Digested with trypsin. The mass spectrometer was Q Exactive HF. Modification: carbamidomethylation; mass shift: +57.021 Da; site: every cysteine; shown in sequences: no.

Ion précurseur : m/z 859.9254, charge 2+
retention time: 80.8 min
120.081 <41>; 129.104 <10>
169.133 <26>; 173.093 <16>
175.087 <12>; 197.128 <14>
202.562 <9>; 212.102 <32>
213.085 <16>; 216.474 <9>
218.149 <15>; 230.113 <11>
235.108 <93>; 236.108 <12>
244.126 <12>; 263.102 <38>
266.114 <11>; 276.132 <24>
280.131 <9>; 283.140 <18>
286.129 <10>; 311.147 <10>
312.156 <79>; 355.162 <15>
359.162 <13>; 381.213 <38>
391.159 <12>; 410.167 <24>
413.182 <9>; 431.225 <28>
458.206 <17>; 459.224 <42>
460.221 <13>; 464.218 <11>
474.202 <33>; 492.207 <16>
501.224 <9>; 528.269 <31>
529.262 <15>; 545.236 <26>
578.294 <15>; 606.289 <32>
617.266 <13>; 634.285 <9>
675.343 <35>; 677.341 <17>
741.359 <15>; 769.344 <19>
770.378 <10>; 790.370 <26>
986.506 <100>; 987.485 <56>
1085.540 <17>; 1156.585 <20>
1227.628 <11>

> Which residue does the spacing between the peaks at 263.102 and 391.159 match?
With a residue mass of 128.059, glutamine (Q) matches the gap of 128.057.

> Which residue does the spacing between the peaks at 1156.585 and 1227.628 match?
Observed difference: 71.043. Matching residue: alanine (A). Residue mass: 71.037.

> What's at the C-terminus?
It is lysine (K).

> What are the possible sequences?
DFQTAAVPVDFFYAK [99%]

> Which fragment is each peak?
{"986.506": "y8", "235.108": "a2", "312.156": "internal PVD", "459.224": "internal PVDF", "120.081": "immonium F", "381.213": "y3", "263.102": "b2", "675.343": "y5", "474.202": "b4-H2O", "212.102": "internal QT-H2O", "606.289": "a6", "169.133": "internal VP-CO", "545.236": "b5-H2O", "790.370": "y6", "410.167": "internal DFF", "276.132": "internal FQ", "1156.585": "y10", "458.206": "internal FFY", "173.093": "internal TA", "492.207": "b4", "218.149": "y2", "197.128": "internal VP", "617.266": "b6-NH3", "391.159": "b3", "244.126": "internal TAA", "230.113": "internal QT", "1227.628": "y11", "634.285": "b6"}

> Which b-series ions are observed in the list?
b2, b3, b4 and b6.

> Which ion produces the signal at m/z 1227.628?
The ion y11 accounts for m/z 1227.628: the last 11 residues (AAVPVDFFYAK), charge 1+.

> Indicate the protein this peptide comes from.
Phenylalanine--tRNA ligase beta subunit (pheT, Q97S34, Streptococcus pneumoniae), residues 611 to 625.

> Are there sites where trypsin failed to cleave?
The peptide contains none.